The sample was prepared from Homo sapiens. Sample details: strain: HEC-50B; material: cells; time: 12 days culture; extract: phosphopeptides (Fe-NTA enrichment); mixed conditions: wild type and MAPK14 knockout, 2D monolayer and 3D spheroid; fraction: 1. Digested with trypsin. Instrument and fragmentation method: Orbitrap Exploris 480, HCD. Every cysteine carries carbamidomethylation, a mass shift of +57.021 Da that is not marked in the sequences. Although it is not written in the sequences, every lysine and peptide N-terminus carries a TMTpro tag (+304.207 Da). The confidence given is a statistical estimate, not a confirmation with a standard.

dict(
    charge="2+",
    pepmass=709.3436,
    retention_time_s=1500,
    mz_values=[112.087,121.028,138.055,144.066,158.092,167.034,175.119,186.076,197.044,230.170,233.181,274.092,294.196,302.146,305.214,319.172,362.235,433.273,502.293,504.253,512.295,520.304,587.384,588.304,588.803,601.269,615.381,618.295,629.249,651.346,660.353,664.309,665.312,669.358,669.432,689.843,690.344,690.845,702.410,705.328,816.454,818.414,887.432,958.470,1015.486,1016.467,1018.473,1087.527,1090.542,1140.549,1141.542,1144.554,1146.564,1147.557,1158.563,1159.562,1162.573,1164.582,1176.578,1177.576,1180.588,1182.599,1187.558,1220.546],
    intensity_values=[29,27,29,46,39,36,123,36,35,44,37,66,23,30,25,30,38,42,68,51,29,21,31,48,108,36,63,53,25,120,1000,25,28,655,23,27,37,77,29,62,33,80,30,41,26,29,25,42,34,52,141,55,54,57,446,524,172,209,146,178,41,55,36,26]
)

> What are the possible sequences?
GAS[+79.9663]LSNGQGSR
Confidence in the match: high

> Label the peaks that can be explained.
175.119 y1, 319.172 y3, 504.253 y5, 618.295 y6, 705.328 y7, 818.414 y8, 362.235 b1, 433.273 b2, 158.092 y1-NH3, 302.146 y3-NH3, 601.269 y6-NH3, 887.432 y9-H3PO4, 958.470 y10-H3PO4, 502.293 b3-H3PO4, 615.381 b4-H3PO4, 702.410 b5-H3PO4, 816.454 b6-H3PO4, 660.353 precursor-H3PO4^2, 112.087 immonium R-NH3, 305.214 cleaved tag

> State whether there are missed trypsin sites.
Count: 0.

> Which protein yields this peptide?
Cytoplasmic protein NCK2 (NCK2, O43639), residues 185 to 195.

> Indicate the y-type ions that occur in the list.
y1, y3, y5, y6, y7 and y8.

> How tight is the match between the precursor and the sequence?
+3.1 ppm, based on a calculated m/z of 709.3414.